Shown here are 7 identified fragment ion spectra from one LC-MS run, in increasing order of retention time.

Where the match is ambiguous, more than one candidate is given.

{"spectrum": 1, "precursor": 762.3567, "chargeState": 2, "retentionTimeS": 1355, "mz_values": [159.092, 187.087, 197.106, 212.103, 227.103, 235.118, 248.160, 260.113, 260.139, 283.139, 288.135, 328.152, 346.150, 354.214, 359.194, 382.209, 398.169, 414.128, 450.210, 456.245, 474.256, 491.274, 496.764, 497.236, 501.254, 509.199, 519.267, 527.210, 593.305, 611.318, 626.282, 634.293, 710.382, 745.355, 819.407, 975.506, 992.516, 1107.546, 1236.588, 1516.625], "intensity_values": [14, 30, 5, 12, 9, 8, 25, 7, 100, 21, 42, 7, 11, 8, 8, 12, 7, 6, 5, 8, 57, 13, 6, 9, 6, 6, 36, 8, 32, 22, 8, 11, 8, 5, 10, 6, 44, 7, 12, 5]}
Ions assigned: 248.160 (y(2) +TK), 474.256 (y(4) +PE), 611.318 (y(5) +H), 710.382 (y(6) +V), 992.516 (y(9) +PNA), 496.764 (y(9) 2+), 1107.546 (y(10) +D), 1236.588 (y(11) +E), 288.135 (b(2) +TW), 359.194 (y(3)-H2O), 456.245 (y(4)-H2O), 593.305 (y(5)-H2O), 382.209 (y(7)-H2O 2+), 260.139 (a(2)), 212.103 (int PN), 227.103 (int PE), 235.118 (int HP), 283.139 (int PNA), 328.152 (int PET), 398.169 (int DPNA), 519.267 (int PNAVH), 159.092 (W immonium)
Candidate peptides: {"TWEDPNAVHPETK": 0.99}
Modifications: none
Precursor error: -4.2 ppm
Share of listed intensity explained: 76%
Precursor neutral mass: 1522.699 Da
Residues the ladder does not order: T1-W2, P5-A7, P10-E11, T12-K13

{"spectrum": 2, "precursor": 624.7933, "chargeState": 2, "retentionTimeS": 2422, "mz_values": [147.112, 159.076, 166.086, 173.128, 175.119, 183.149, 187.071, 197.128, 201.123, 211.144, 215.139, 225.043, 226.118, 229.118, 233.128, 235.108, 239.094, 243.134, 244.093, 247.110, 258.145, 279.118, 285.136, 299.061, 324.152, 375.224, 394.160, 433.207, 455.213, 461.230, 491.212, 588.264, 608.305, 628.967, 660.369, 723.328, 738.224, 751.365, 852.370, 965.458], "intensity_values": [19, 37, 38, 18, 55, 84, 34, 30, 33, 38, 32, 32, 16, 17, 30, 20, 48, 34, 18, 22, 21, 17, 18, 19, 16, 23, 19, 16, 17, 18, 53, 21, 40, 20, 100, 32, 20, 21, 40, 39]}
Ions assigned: 147.112 (y(1) +K), 461.230 (y(4) +GQE), 608.305 (y(5) +F), 723.328 (y(6) +D), 852.370 (y(7) +E), 965.458 (y(8) +L), 187.071 (b(2) +AD), 258.145 (y(2)-H2O), 159.076 (a(2)), 455.213 (int DPLE)
Candidate peptides: {"ADPLEDFGQEK": 0.99}
Modifications: none
Precursor error: +4.0 ppm
Share of listed intensity explained: 24%
Precursor neutral mass: 1247.572 Da
Residues the ladder does not order: A1-D2, G8-E10

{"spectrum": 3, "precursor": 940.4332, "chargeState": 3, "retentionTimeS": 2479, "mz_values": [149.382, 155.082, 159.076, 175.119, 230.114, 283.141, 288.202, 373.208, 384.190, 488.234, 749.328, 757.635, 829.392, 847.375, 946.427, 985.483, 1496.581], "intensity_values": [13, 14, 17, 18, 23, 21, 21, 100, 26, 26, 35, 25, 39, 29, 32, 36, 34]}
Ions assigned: 373.208 (y(3) +PEK), 488.234 (y(4) +D), 847.375 (y(7) +ETE), 946.427 (y(8) +V), 159.076 (b(2) +TG), 230.114 (b(3) +A), 829.392 (b(10)), 283.141 (b(4)-H2O), 384.190 (b(5)-H2O)
Candidate peptides: {"TGAATIADAGATAAVSNNEGEVETEDPEK picked at isotope +1": 0.85}
Modifications: none
Share of listed intensity explained: 61%
Precursor neutral mass: 2818.278 Da (M+1 peak)
Residues the ladder does not order: T1-G2, A4-G10, A11-E21, E23-E25, P27-K29

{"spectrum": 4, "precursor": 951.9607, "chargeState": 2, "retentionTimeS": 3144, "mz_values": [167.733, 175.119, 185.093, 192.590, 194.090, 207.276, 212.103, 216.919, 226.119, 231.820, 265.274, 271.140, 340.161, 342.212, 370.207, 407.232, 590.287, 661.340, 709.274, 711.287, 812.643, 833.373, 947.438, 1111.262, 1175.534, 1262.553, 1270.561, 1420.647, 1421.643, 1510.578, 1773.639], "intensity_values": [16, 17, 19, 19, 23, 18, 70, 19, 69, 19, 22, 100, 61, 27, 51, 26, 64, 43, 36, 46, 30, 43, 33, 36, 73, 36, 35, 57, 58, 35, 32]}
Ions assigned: 175.119 (y(1) +R), 590.287 (y(5)), 1175.534 (y(10)), 1262.553 (y(11) +S), 1420.647 (y(13) +GT), 271.140 (b(3) +GVN), 370.207 (b(4) +V), 342.212 (a(4)), 1421.643 (y(13) isotope)
Candidate peptides: {"GVNVLGTSPEMIDTAENR": 0.90}
Modifications: none
Precursor error: -4.4 ppm
Share of listed intensity explained: 39%
Precursor neutral mass: 1901.907 Da
Residues the ladder does not order: G1-N3, G6-T7, P9-D13, T14-N17

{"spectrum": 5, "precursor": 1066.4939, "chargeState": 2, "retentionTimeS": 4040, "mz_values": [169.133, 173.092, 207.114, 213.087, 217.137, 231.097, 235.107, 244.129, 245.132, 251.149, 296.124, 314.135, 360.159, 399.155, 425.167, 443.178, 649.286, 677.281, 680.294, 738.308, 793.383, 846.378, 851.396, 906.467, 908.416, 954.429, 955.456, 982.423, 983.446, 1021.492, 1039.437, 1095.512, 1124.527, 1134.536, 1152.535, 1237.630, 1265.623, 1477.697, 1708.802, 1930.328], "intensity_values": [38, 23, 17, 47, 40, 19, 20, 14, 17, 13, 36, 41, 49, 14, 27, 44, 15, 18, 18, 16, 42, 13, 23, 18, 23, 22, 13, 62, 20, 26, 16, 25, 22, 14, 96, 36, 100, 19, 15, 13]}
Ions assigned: 245.132 (b(2) +LM), 360.159 (b(3) +D), 982.423 (b(8)), 1095.512 (b(9) +L), 1152.535 (b(10) +G), 1265.623 (b(11) +I), 1477.697 (b(13) +PD), 173.092 (y(2)-H2O), 244.129 (y(3)-H2O), 217.137 (a(2)), 954.429 (a(8)), 1237.630 (a(11)), 207.114 (int YA-CO), 213.087 (int PD), 231.097 (int TE), 235.107 (int YA), 251.149 (int HL), 296.124 (int PDT-H2O), 314.135 (int PDT), 443.178 (int PDTE), 677.281 (int PDTEYA)
Candidate peptides: {"LMDIDQEHLGIPDTEYAAT": 0.90}
Modifications: none
Precursor error: -2.2 ppm
Share of listed intensity explained: 66%
Precursor neutral mass: 2130.973 Da
Residues the ladder does not order: L1-M2, I4-H8, P12-D13, T14-T19

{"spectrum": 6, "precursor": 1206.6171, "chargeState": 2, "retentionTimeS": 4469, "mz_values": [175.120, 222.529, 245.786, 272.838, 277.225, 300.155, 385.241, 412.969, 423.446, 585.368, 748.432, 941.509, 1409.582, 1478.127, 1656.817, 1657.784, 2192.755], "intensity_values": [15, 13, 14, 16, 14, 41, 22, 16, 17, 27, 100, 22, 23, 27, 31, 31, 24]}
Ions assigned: 175.120 (y(1) +R), 585.368 (y(5)), 748.432 (y(6) +Y), 1656.817 (y(14)), 300.155 (b(3) +LAD)
Candidate peptides: {"LADLQNVYTEEGITDYPLISR picked at isotope +2": 0.90}
Modifications: none
Share of listed intensity explained: 47%
Precursor neutral mass: 2411.220 Da (M+2 peak)
Residues the ladder does not order: L1-D3, L4-V7, Y8-D15, P17-S20

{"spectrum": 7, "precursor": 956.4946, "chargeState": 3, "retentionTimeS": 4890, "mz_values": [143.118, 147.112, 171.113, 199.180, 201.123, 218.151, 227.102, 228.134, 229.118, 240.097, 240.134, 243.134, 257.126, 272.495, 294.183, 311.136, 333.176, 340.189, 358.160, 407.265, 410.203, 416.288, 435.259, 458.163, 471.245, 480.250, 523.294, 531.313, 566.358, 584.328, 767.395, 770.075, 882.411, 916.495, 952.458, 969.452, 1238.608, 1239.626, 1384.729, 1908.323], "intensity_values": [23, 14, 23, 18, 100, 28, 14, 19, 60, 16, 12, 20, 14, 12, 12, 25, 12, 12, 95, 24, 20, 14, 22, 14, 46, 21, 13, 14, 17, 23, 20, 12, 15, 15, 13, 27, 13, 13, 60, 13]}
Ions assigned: 147.112 (y(1) +K), 416.288 (y(4) +GLV), 531.313 (y(5) +D), 1384.729 (y(12)), 229.118 (b(2) +DI), 358.160 (b(3) +E), 471.245 (b(4) +L), 584.328 (b(5) +L), 201.123 (a(2)), 143.118 (int AV-CO), 171.113 (int AV), 227.102 (int PE), 228.134 (int VQ), 243.134 (int IE), 257.126 (int QQ), 340.189 (int PEL)
Candidate peptides: {"DIELLVQQAVEEDPELEKQEDGLVK picked at isotope +1": 0.90}
Modifications: none
Share of listed intensity explained: 58%
Precursor neutral mass: 2866.462 Da (M+1 peak)
Residues the ladder does not order: D1-I2, V6-D13, P14-E20, G22-V24

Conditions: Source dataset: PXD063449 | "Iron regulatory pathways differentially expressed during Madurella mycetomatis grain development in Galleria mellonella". Species sampled: Madurella mycetomatis. Madurella mycetomatis grain formation was studied in a Galleria mellonella larval infection model by transcriptomics. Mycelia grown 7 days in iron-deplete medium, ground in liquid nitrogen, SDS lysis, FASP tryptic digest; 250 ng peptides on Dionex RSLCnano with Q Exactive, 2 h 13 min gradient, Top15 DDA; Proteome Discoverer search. Proteins were digested with trypsin. Setup: Q Exactive, HCD.